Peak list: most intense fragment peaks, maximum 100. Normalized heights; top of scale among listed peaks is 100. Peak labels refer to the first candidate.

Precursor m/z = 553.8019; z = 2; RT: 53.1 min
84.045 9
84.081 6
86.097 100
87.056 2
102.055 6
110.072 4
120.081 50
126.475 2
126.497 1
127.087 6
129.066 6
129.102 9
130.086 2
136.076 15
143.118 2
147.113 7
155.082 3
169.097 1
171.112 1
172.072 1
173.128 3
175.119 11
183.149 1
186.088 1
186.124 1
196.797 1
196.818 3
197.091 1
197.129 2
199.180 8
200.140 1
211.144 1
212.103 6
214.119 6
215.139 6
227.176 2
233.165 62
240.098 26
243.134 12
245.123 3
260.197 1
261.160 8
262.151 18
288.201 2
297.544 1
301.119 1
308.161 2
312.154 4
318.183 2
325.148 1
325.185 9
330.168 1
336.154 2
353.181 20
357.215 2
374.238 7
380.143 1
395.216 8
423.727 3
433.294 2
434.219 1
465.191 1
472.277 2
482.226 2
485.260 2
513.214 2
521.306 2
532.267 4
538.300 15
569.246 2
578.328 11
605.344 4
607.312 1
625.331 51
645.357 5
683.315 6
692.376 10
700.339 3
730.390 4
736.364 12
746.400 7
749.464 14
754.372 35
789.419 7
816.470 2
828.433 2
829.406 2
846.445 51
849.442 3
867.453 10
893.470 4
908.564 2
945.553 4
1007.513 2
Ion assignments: 147.11 = y_1 +K, 260.20 = y_2 +I, 374.24 = y_3 +N, 521.31 = y_4 +F, 578.33 = y_5 +G, 692.38 = y_6 +N, 789.42 = y_7 +P, 395.22 = y_7++, 846.45 = y_8 +G, 423.73 = y_8++, 261.16 = b_2 +FI, 318.18 = b_3 +G, 129.10 = y_1-H2O, 130.09 = y_1-NH3, 357.22 = y_3-NH3, 829.41 = b_8-H2O, 233.17 = a_2, 127.09 = internal GP-CO, 143.12 = internal IG-CO, 155.08 = internal GP, 171.11 = internal IG, 172.07 = internal NG, 212.10 = internal PN, 84.08 = immonium K-NH3, 86.10 = immonium L/I, 87.06 = immonium N, 120.08 = immonium F
Putative peptide: FIGPNGFNIK
Conf.: high
Chemical formula: C53H79N13O13
Calculated mass: 1105.5920 Da
Cleavages seen: 8 of 9
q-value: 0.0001
Neutral mass: 1105.589 Da
Order not shown by the fragments: F1-I2
Further peaks fit a co-eluting peptide: VNFTIDEIR (2+), giving 175.12 = y_1, 214.12 = b_2, 288.20 = y_2, 645.36 = y_5, 746.40 = y_6, 893.47 = y_7, 1007.51 = y_8

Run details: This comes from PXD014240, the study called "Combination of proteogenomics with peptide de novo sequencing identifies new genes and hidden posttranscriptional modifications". Biological source: Sordaria macrospora. The peptides come from proteins digested with trypsin.